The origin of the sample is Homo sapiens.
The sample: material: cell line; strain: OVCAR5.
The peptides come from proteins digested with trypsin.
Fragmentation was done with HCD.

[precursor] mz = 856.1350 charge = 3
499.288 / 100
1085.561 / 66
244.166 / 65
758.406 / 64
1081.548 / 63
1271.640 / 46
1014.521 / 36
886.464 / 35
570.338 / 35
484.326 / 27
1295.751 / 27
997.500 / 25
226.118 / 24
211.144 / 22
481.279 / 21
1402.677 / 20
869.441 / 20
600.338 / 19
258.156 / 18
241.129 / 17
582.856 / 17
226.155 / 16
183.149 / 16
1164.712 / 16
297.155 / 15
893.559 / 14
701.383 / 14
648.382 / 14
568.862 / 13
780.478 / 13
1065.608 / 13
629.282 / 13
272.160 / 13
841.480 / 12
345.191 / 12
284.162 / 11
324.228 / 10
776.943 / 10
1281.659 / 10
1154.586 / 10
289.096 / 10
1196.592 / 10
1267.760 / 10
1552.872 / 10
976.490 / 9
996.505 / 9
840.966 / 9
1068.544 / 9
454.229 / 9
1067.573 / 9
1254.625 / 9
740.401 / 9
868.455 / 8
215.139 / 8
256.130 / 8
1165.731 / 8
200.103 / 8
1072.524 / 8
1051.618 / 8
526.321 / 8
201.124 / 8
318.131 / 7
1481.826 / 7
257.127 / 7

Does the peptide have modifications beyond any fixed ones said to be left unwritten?
No, none.

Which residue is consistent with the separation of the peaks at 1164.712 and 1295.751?
The spacing of 131.039 matches methionine (M), whose residue mass is 131.040.

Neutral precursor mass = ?
2565.383 Da, found by subtracting 1.00728 from the m/z and multiplying the difference by 3.

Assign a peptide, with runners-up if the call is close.
1. TRSPKPLLTGLMWAQQGTTPGTPK: confident, 99%

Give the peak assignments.
183.149 -> int. PL-CO, 200.103 -> int. AQ, 211.144 -> int. PL, 215.139 -> int. LT, 226.155 -> y2-H2O, 241.129 -> b2-NH3, 244.166 -> y2, 256.130 -> int. TPG, 257.127 -> int. QQ, 258.156 -> b2, 272.160 -> int. LTG, 324.228 -> int. PLL, 345.191 -> b3, 481.279 -> y5-H2O, 499.288 -> y5, 526.321 -> b10²⁺, 570.338 -> b5, 582.856 -> b11²⁺, 600.338 -> y6, 648.382 -> b12²⁺, 701.383 -> y7, 740.401 -> y8-H2O, 758.406 -> y8, 776.943 -> b14²⁺, 780.478 -> b7, 840.966 -> b15²⁺, 868.455 -> y9-H2O, 869.441 -> y9-NH3, 886.464 -> y9, 893.559 -> b8, 996.505 -> y10-H2O, 997.500 -> y10-NH3, 1014.521 -> y10, 1051.618 -> b10, 1068.544 -> y11-NH3, 1085.561 -> y11, 1164.712 -> b11, 1254.625 -> y12-NH3, 1267.760 -> a12, 1271.640 -> y12, 1295.751 -> b12, 1402.677 -> y13, 1481.826 -> b13, 1552.872 -> b14